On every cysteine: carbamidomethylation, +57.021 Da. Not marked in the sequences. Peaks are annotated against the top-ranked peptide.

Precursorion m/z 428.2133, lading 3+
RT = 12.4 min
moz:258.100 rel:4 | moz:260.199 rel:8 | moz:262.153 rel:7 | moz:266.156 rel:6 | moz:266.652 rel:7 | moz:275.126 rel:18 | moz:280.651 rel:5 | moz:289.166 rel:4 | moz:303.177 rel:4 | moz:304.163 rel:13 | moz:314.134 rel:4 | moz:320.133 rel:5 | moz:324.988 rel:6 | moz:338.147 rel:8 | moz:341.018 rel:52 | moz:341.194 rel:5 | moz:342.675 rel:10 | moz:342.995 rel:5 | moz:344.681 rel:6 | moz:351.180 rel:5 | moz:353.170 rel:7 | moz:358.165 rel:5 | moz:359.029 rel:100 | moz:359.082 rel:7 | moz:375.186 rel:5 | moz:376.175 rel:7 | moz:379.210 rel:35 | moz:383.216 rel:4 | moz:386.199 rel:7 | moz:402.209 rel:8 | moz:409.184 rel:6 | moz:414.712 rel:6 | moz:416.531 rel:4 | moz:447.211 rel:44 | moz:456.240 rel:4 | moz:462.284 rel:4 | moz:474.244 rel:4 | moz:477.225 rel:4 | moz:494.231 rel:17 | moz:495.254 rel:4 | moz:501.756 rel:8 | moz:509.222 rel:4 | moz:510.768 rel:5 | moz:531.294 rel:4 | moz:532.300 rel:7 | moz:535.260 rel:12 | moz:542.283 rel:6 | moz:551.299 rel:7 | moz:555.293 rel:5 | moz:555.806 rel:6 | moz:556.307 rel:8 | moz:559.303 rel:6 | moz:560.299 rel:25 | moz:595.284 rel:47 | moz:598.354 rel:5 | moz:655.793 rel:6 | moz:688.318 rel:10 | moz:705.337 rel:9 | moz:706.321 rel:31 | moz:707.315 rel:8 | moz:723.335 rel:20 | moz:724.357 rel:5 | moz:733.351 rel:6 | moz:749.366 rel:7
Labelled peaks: 379.210: y3; 494.231: y4; 595.284: y5; 275.126: b2; 376.175: b3; 447.211: b4; 560.299: b5; 280.651: b5^2; 344.681: b6^2; 705.337: y6-H2O; 706.321: y6-NH3; 353.170: y6-H2O^2; 358.165: b3-H2O; 542.283: b5-H2O; 386.199: b7-H2O^2; 532.300: a5
Top hit: HHTAIQTDGFR
How sure: very high
Formula: C55H83N19O17 | Error: -2.6 ppm | Cleavages seen: 7 of 10 | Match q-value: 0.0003 | Precursor neutral mass: 1281.618 Da | Cleavage: one end was not made by the enzyme | Residues the ladder does not order: G9-R11

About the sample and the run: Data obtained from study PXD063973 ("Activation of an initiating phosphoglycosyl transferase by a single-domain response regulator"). Sample: Myxococcus xanthus DK 1622. Experimental condition: strain: DK1622 background; material: cells. The peptides result from digestion with trypsin. The instrument was Orbitrap Exploris 480, and the fragmentation method was HCD.